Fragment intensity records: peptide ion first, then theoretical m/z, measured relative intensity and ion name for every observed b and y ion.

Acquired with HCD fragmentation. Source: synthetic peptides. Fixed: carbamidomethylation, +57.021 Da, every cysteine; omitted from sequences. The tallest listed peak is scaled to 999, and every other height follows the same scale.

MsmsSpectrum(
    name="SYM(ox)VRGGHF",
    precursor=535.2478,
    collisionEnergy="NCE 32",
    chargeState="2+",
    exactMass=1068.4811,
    mz=[166.086, 251.103, 303.145, 410.200, 417.188, 452.708, 491.732, 573.289, 672.358, 767.350, 819.393, 904.409],
    i=[860, 446, 200, 353, 246, 999, 353, 384, 446, 584, 968, 492],
    label=["y1+", "b2+", "y2+", "y7++", "y4+", "b8++", "y8++", "y5+", "y6+", "b7+", "y7+", "b8+"]
)

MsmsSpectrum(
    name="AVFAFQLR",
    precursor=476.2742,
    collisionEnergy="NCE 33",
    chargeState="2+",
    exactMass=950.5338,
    mz=[171.113, 175.119, 282.169, 288.203, 318.181, 389.218, 391.221, 416.262, 563.330, 634.367, 781.436, 880.504],
    i=[210, 110, 20, 50, 70, 10, 20, 100, 529, 569, 999, 10],
    label=["b2+", "y1+", "y4++", "y2+", "b3+", "b4+", "y6++", "y3+", "y4+", "y5+", "y6+", "y7+"]
)

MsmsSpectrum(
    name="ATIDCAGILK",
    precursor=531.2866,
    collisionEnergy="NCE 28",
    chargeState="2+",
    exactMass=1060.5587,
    mz=[147.113, 173.092, 260.197, 373.281, 401.203, 430.302, 445.244, 495.768, 501.340, 661.370, 689.292, 776.397, 802.376, 889.481, 990.529],
    i=[120, 320, 230, 40, 40, 110, 310, 70, 100, 290, 20, 999, 30, 639, 30],
    label=["y1+", "b2+", "y2+", "y3+", "b4+", "y4+", "y8++", "y9++", "y5+", "y6+", "b7+", "y7+", "b8+", "y8+", "y9+"]
)

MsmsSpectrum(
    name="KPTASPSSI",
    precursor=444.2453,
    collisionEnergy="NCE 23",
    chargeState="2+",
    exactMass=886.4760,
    mz=[132.102, 219.134, 226.155, 306.166, 335.182, 378.698, 398.240, 403.219, 485.272, 490.251, 582.325, 669.357, 756.389],
    i=[549, 460, 40, 50, 50, 160, 90, 340, 480, 70, 60, 559, 999],
    label=["y1+", "y2+", "b2+", "y3+", "b7++", "b8++", "b4+", "y4+", "b5+", "y5+", "b6+", "b7+", "b8+"]
)

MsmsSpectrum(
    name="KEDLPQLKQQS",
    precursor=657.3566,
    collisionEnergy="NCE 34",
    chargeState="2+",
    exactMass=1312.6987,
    mz=[106.050, 234.108, 258.145, 362.167, 373.172, 414.732, 471.274, 486.256, 490.262, 540.806, 603.346, 604.835, 711.367, 824.451, 828.457, 941.541, 952.546, 1056.568, 1080.605, 1185.611],
    i=[55, 194, 250, 166, 500, 83, 55, 638, 472, 388, 250, 222, 194, 416, 999, 166, 277, 83, 83, 111],
    label=["y1+", "y2+", "b2+", "y3+", "b3+", "y7++", "y8++", "b4+", "y4+", "b9++", "y5+", "b10++", "b6+", "b7+", "y7+", "y8+", "b8+", "y9+", "b9+", "y10+"]
)